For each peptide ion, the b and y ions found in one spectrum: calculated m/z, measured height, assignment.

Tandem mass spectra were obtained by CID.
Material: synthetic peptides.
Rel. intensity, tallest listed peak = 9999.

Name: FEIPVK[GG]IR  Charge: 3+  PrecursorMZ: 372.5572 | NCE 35
363.735 9999 (y5++); 288.203 6401 (y2);
420.277 5800 (y6++); 277.118 4899 (b2);
530.341 4299 (y3); 265.674 2900 (y3++);
487.255 2600 (b4); 390.202 2199 (b3);
414.734 1700 (b6++); 586.324 1300 (b5);
175.119 800 (y1); 315.208 600 (y4++);
484.798 200 (y7++); 629.409 200 (y4);
726.462 200 (y5)

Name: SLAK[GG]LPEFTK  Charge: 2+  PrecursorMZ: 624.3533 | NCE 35
524.271 9999 (y4); 734.408 5497 (y6);
514.298 2400 (b4); 488.777 1800 (y7++);
395.229 1700 (y3); 427.243 1600 (b7++);
976.546 1300 (y7); 1047.583 1200 (y8);
314.195 800 (b5++); 1000.546 500 (b8);
1101.594 500 (b9); 201.123 400 (b2);
272.160 400 (b3); 853.478 400 (b7);
248.160 300 (y2); 580.837 300 (y9++);
724.435 200 (b6); 311.166 100 (y5++)

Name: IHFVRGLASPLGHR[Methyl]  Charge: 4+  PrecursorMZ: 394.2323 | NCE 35
491.285 9999 (b9++); 441.926 7299 (y12+++);
383.215 6498 (y3); 487.613 4599 (y13+++);
251.150 2099 (b2); 376.214 2099 (y7++);
297.180 1300 (y5++); 496.299 900 (y4);
326.194 700 (y2); 447.769 700 (b8++);
539.317 700 (y10++); 166.105 500 (y4+++);
189.135 500 (y1); 730.915 500 (y13++);
192.111 400 (y3++); 593.352 400 (y5);
327.198 300 (b5++); 340.696 300 (y6++);
359.881 300 (y10+++); 462.598 300 (b13+++);
497.287 300 (b4); 163.600 200 (y2++);
248.653 200 (y4++); 307.847 200 (y9+++);
327.859 200 (b9+++); 355.708 200 (b6++);
596.353 200 (b11++); 624.864 200 (b12++);
412.250 100 (b7++); 416.912 100 (b12+++);
461.267 100 (y9++); 588.852 100 (y11++)

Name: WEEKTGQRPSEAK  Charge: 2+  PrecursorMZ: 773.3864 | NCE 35
615.826 9999 (y11++); 973.506 9599 (y9);
872.458 6401 (y8); 664.815 4399 (b11++);
1015.496 4399 (b8); 700.334 4299 (b12++);
687.378 3100 (y6); 1328.623 3000 (b11);
531.277 2900 (y5); 674.314 2700 (b5);
1101.601 2500 (y10); 551.304 2300 (y10++);
316.129 1899 (b2); 445.172 1899 (b3);
680.347 1700 (y12++); 573.267 1200 (b4);
859.394 1100 (b7); 1230.644 1000 (y11);
487.257 900 (y9++); 1399.660 700 (b12);
815.437 500 (y7); 731.336 400 (b6);
218.150 300 (y2); 347.193 300 (y3);
556.778 300 (b9++); 430.201 200 (b7++);
1359.686 200 (y12); 1199.580 100 (b10)

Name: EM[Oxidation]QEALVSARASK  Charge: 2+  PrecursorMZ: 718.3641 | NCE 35
619.352 9999 (y6); 653.843 8500 (y12++);
831.505 3999 (y8); 902.542 3999 (y9);
1306.678 3000 (y12); 532.320 1999 (y5);
645.311 1999 (b12++); 516.296 1500 (y10++);
580.325 1500 (y11++); 601.795 1500 (b11++);
605.224 1500 (b5); 1031.584 1500 (y10);
1159.643 1500 (y11); 461.283 1000 (y4);
817.376 1000 (b7); 1289.615 1000 (b12);
534.186 500 (b4); 904.408 500 (b8);
1131.546 500 (b10); 1202.583 500 (b11)

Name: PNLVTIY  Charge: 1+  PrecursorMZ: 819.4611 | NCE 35
638.387 9999 (b6); 424.255 4204 (b4);
325.187 2898 (b3); 525.303 2898 (b5);
396.213 1305 (y3); 608.365 145 (y5)